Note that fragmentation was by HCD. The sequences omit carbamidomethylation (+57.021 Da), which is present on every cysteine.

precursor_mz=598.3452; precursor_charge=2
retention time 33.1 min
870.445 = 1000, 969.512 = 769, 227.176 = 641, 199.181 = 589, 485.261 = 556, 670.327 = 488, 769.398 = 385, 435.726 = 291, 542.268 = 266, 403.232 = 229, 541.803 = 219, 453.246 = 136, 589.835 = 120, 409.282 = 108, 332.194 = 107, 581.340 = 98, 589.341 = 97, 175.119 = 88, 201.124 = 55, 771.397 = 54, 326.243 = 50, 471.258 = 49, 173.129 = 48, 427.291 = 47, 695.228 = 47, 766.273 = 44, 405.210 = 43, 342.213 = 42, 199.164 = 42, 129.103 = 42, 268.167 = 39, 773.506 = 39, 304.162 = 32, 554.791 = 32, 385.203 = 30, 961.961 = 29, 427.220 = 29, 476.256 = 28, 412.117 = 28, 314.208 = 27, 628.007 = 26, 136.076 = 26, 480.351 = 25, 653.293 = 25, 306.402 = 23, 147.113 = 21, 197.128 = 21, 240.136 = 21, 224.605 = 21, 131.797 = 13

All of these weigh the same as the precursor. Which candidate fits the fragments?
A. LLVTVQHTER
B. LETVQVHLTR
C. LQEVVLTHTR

Answer: A (LLVTVQHTER).

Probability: 0.99
Peak annotations: int VT-CO at 173.13, y1 at 175.12, a2 at 199.18, int VT at 201.12, b2 at 227.18, y2 at 304.16, int LVT at 314.21, b3 at 326.24, y6^2 at 385.20, y3 at 405.21, b4-H2O at 409.28, b4 at 427.29, y7^2 at 435.73, y8-H2O^2 at 476.26, y8^2 at 485.26, y9^2 at 541.80, y4 at 542.27, p-H2O^2 at 589.34, p-NH3^2 at 589.84, y5 at 670.33, y6 at 769.40, y7 at 870.45, y8 at 969.51